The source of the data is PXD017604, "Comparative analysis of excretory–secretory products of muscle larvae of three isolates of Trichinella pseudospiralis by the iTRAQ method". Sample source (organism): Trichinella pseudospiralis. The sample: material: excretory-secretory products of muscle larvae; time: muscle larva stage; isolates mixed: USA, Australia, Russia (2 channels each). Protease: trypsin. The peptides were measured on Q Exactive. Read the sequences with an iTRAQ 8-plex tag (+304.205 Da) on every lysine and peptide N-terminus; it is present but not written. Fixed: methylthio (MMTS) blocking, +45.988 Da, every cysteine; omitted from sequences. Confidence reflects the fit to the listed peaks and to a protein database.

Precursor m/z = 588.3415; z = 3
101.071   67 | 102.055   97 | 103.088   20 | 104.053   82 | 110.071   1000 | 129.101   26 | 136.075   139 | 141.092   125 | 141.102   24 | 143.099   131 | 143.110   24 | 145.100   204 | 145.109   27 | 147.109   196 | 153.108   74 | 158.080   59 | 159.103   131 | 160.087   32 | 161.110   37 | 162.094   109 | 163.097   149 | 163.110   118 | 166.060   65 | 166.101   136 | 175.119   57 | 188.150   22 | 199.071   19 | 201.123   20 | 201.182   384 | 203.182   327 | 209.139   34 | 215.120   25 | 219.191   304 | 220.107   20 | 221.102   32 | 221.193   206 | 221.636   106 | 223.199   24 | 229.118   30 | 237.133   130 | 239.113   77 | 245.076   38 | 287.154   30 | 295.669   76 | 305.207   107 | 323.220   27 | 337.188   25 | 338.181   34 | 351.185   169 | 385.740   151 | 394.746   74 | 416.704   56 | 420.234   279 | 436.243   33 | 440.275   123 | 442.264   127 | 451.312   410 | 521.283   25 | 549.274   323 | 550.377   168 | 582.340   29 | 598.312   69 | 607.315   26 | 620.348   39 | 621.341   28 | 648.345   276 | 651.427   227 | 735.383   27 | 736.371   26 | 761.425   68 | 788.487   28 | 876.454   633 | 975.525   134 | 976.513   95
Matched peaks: 102.055 imm E; 110.071 imm H; 201.123 int TV; 209.139 int VH-28; 221.102 int HT-18; 229.118 int EV; 237.133 int VH; 239.113 int HT; 305.207 intact tag; 338.181 int VHT; 385.740 y4-18^2; 394.746 y4^2; 420.234 b1; 451.312 y1; 521.283 a2; 549.274 b2; 550.377 y2; 582.340 p-18^3; 598.312 b8-18^2; 607.315 b8^2; 620.348 a3; 648.345 b3; 651.427 y3; 761.425 b4; 788.487 y4; 876.454 b5; 975.525 b6
Suggested sequence: DEVIDVHTVK
Reliability: 99%
Modified residues: only the fixed ones
Formula: C64[13C]14H131N19[15N]2O24
Mass error: -3.4 ppm
Explained intensity: 51%
Bond coverage: 9 of 9
Observed mass: 1762.003 Da
Order not shown by the fragments: none